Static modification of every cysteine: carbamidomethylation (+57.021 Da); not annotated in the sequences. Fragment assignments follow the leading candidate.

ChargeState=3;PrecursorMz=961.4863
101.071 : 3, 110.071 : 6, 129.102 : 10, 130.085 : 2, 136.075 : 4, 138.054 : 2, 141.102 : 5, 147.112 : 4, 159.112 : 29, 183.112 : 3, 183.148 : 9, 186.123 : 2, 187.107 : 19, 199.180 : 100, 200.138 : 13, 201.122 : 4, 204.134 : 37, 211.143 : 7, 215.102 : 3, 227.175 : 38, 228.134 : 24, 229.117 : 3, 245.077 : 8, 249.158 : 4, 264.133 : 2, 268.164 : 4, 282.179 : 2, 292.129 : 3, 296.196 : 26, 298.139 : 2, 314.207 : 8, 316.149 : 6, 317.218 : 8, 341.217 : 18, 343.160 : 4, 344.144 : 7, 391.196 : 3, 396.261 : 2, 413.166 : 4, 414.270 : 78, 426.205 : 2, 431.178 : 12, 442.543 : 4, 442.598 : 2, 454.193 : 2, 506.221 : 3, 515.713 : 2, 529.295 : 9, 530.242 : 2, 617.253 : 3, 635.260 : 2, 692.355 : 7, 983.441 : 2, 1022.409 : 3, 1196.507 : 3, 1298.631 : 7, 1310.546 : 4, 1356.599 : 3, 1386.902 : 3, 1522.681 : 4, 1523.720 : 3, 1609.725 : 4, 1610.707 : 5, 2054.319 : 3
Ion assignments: 147.112: y1 | 204.134: y2 | 317.218: y3 | 159.112: y3²⁺ | 414.270: y4 | 529.295: y5 | 692.355: y6 | 1298.631: y11 | 1609.725: y14 | 227.175: b2 | 314.207: b3 | 129.102: y1-H2O | 130.085: y1-NH3 | 186.123: y2-H2O | 187.107: y2-NH3 | 396.261: y4-H2O | 296.196: b3-H2O | 199.180: a2 | 183.112: IS-H2O internal | 183.148: PL-CO internal | 200.138: VQ-CO internal | 201.122: IS internal | 211.143: PL internal | 215.102: DV internal | 228.134: VQ internal | 229.117: VE internal | 245.077: ED internal | 264.133: QY-CO internal | 268.164: PLG internal | 292.129: QY internal | 298.139: SVE-H2O internal | 316.149: SVE internal | 343.160: DVQ internal | 344.144: VED internal | 391.196: VQY internal | 431.178: SVED internal | 506.221: DVQY internal | 101.071: Imm-Q | 110.071: Imm-H | 136.075: Imm-Y
Candidate: LISVEDVQYILSSHYNETVYDPLGK (very likely)
Mods: none
Calculated monoisotopic mass: 2881.4386 Da
Mass error: -0.5 ppm
Bond coverage: 10 of 24
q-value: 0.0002
Protein match: Dipeptidase (HMPREF9195_01926, A0AA87NL07)
Position in protein: 283-307
Neutral mass: 2881.437 Da

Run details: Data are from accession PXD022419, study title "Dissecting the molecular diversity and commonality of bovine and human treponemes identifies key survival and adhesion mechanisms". The digestion used trypsin. The measurements were made on Q Exactive.